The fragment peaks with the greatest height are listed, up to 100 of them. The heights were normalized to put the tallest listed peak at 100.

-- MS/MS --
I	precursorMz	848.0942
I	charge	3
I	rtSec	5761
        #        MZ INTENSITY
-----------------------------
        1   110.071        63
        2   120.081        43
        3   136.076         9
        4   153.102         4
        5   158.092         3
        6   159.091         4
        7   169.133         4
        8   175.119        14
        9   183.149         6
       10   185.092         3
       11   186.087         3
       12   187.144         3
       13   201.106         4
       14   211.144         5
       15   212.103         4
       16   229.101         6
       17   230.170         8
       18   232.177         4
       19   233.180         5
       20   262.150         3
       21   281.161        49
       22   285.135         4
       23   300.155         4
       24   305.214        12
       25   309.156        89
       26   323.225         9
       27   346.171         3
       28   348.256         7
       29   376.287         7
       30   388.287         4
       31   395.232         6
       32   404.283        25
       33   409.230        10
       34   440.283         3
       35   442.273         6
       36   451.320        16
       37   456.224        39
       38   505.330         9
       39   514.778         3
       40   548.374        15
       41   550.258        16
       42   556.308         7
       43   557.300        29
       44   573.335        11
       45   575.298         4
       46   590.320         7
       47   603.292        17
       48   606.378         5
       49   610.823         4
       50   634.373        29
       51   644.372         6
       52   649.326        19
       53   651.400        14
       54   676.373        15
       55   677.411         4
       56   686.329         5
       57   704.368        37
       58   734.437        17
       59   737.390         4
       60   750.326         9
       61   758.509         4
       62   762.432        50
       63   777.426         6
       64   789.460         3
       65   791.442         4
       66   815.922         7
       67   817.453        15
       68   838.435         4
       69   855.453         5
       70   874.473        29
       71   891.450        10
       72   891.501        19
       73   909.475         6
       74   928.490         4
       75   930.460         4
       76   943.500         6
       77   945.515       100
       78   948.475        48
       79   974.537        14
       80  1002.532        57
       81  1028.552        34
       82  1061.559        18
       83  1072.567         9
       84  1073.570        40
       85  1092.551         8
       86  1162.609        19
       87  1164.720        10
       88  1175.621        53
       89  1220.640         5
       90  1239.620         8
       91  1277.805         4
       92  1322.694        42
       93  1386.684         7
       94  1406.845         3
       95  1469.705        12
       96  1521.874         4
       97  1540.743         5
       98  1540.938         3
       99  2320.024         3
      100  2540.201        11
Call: (tmtpro)-HDFLGQAFC(cam)TLGEIVGSSGSR
Confidence: confident
Close rivals: n/a
Modifications: a TMTpro tag on the N-terminus and carbamidomethylation on C9; Share of listed intensity explained: 38%; Bonds covered: 16 of 20; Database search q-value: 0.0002; Neutral mass: 2541.261 Da
Identified fragments:
110.071,imm. H
120.081,imm. F
158.092,y1-NH3
175.119,y1
262.150,y2
300.155,int LGE
305.214,whole tag
409.230,b4^2+
442.273,b1
550.258,y6
557.300,b2
610.823,b8^2+
649.326,y7
676.373,a3
704.368,b3
789.460,a4
817.453,b4
874.473,b5
891.450,y9
930.460,y10-H2O
948.475,y10
974.537,a6
1002.532,b6
1061.559,y11
1073.570,b7
1162.609,y12
1220.640,b8
1469.705,y14
1540.743,y15

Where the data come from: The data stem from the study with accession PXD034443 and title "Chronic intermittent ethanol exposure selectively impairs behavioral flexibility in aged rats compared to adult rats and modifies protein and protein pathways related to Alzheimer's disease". Biological source: Rattus norvegicus. Conditions of this sample: material: hippocampus; time: aged (70 weeks old at start); tmt mix: ethanol gavage and water gavage rats; fraction: 21. Enzymatic digestion was performed using trypsin. What were the spectra measured on? Q Exactive HF.